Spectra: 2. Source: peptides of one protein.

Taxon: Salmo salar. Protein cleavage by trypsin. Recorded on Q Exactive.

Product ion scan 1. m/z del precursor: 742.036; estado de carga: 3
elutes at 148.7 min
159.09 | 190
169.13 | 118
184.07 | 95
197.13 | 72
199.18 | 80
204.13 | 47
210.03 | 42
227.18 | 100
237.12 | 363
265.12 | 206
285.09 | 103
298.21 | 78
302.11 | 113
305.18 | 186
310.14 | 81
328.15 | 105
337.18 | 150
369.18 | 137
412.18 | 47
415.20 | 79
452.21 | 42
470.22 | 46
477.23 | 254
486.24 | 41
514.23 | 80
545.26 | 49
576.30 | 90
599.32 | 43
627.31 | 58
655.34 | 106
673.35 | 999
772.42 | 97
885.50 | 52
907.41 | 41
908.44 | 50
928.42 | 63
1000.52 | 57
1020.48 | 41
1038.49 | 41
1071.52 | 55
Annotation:
204.13: y2
305.18: y3
477.23: y5
576.30: y6
673.35: y7
337.18: y7²⁺
772.42: y8
885.50: y9
1000.52: y10
265.12: b2
412.18: b3
1038.49: b8
655.34: y7-H2O
1020.48: b8-H2O
237.12: a2
169.13: internal-VP-CO
197.13: internal-VP
302.11: internal-WD
310.14: internal-PET-H2O
328.15: internal-PET
369.18: internal-PVGD
415.20: internal-IWD
470.22: internal-PVGDT
514.23: internal-PETW
627.31: internal-PETWI
159.09: imm(W)
Peptide candidates: {"TYFPETWIWDLVPVGDTGK": 0.99}

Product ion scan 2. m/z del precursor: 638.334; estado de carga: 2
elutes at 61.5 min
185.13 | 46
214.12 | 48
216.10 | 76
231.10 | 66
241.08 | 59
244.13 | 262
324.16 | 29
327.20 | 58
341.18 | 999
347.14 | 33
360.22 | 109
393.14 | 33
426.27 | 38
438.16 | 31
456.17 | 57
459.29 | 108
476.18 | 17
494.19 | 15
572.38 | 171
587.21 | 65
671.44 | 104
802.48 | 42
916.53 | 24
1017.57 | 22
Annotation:
360.22: y3
459.29: y4
572.38: y5
671.44: y6
802.48: y7
916.53: y8
1017.57: y9
241.08: b2-H2O
456.17: b4-H2O
587.21: b5-H2O
231.10: a2
327.20: internal-IVN
347.14: internal-TNM
426.27: internal-VIVN
476.18: internal-ETNM
Peptide candidates: {"EETNMVIVNVK": 0.99}

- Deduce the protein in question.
  Alpha-2-macroglobulin (LOC106580937, A0ABM3DLD8).